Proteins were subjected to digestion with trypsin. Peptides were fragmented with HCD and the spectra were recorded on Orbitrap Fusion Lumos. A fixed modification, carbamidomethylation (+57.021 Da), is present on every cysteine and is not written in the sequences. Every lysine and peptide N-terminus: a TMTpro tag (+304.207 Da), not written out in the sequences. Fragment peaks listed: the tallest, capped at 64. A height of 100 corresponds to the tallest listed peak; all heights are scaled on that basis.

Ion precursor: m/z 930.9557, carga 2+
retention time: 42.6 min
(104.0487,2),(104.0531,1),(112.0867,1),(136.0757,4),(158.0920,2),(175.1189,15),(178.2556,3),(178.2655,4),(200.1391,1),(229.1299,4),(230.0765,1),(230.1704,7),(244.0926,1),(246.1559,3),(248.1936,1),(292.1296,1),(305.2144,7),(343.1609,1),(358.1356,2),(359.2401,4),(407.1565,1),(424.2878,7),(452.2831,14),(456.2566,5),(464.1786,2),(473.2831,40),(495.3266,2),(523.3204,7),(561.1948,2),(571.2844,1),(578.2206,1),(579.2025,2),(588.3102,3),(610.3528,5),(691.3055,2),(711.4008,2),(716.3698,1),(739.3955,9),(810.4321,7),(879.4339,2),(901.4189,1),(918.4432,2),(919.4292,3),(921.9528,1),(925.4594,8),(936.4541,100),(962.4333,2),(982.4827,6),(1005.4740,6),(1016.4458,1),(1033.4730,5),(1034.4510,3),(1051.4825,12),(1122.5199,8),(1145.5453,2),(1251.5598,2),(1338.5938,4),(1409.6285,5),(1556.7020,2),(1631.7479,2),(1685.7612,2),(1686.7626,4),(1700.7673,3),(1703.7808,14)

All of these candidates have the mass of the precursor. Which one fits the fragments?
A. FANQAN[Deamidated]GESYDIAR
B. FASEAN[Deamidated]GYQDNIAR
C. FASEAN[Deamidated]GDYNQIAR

Option B, FASEAN[Deamidated]GYQDNIAR.

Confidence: 99%
Peaks accounted for:
112.0867 → imm. R-NH3
136.0757 → imm. Y
158.0920 → y1-NH3
175.1189 → y1
229.1299 → y2-NH3
230.0765 → int(DN)
244.0926 → int(QD)
246.1559 → y2
292.1296 → int(YQ)
305.2144 → whole tag
343.1609 → int(DNI)
358.1356 → int(QDN)
359.2401 → y3
407.1565 → int(YQD)
424.2878 → a1
452.2831 → b1
456.2566 → y4-NH3
464.1786 → int(N[Deamidated]GYQ)
473.2831 → y4
495.3266 → a2
523.3204 → b2
571.2844 → y5-NH3
588.3102 → y5
610.3528 → b3
711.4008 → a4
716.3698 → y6
739.3955 → b4
810.4321 → b5
879.4339 → y7
918.4432 → y8-H2O
919.4292 → y8-NH3
921.9528 → precursor-H2O^2+
925.4594 → b6
936.4541 → y8
982.4827 → b7
1033.4730 → y9-H2O
1034.4510 → y9-NH3
1051.4825 → y9
1122.5199 → y10
1145.5453 → b8
1251.5598 → y11
1338.5938 → y12
1409.6285 → y13